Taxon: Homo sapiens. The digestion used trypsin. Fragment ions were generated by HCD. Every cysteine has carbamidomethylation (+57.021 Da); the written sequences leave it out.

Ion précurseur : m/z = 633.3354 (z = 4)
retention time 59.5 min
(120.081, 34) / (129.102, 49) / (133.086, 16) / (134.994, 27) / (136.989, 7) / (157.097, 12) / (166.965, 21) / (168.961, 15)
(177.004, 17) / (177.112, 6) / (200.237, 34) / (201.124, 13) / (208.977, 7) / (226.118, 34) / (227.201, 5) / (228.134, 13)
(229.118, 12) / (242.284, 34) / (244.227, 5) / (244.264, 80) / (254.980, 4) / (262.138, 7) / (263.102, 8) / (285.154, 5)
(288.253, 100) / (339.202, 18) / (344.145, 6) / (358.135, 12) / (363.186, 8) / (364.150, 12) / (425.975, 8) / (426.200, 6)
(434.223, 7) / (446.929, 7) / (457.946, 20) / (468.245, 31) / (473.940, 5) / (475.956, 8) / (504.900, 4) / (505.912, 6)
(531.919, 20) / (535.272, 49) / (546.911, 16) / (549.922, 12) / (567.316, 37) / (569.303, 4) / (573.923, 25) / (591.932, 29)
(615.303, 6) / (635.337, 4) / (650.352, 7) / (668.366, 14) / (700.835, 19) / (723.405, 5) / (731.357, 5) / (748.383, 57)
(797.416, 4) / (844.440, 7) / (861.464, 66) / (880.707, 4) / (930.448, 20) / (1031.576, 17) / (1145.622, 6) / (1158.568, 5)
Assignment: GVPQIEVTFDIDANGILNVTATDK, probable, 90%
Molecular formula: C111H180N28O39; Monoisotopic mass: 2529.2962 Da; Matched intensity: 40%; Residues whose order the peaks leave open: G1-V2, P3-V7, T8-A13, G15-I16, N18-V19, D23-K24
Fragment assignments:
y(2) 262.14
y(3) 363.19
y(4) 434.22
y(5) 535.27
y(7) 748.38
y(8) 861.46
y(10) 1031.58
y(11) 1145.62
b(2) 157.10
b(7) 723.41
y(7)-NH3 731.36
y(8)-NH3 844.44
a(2) 129.10
NGI internal 285.15
PQI internal 339.20
DID internal 344.15
DANG internal 358.14
TFD internal 364.15
PQIE internal 468.25
PQIEV internal 567.32
PQIEVT internal 668.37
imm(F) 120.08